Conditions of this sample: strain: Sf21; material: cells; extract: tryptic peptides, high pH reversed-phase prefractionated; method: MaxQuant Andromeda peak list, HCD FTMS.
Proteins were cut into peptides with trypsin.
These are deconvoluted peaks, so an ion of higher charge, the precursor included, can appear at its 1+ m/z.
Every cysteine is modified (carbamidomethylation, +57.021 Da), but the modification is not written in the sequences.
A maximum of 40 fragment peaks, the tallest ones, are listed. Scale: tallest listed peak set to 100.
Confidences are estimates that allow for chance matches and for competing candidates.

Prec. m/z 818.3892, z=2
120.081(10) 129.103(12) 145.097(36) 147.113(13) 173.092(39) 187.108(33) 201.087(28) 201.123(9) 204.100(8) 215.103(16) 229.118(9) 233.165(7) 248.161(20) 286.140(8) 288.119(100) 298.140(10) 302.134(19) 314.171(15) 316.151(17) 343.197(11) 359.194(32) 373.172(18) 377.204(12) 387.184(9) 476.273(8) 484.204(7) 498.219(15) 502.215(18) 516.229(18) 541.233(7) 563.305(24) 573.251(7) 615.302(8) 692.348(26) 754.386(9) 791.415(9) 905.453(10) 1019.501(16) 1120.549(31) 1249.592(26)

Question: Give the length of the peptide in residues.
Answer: It has 15 residues.

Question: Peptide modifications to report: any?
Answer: No, nothing to report.

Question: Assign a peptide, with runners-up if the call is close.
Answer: TADVETNNVESVETK (0.99)

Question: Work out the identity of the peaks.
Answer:
288.12  b3
173.09  b2
145.10  a2
187.11  int(SV)
359.19  y3-H2O
1120.55  y10
692.35  y6
1249.59  y11
563.31  y5
248.16  y2
516.23  b5
316.15  int(VES)
215.10  int(DV)
1019.50  y9
498.22  b5-H2O
147.11  y1
129.10  y1-H2O
377.20  y3
298.14  int(VES-H2O)
905.45  y8
201.12  int(VE-CO)
791.42  y7
229.12  int(VE)
387.18  b4
476.27  y4
286.14  int(ADV)

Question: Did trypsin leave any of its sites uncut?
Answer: Zero.

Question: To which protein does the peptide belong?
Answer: LOW QUALITY PROTEIN: mucin-17-like (LOC118274258, A0A9R0ENX4, Spodoptera frugiperda), residues 335 to 349; it is shared, with other genes numbering 1.

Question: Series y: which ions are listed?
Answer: y1, y2, y3, y4, y5, y6, y7, y8, y9, y10 and y11.

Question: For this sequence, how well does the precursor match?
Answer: The computed m/z is 818.3890; the error is therefore +0.2 ppm.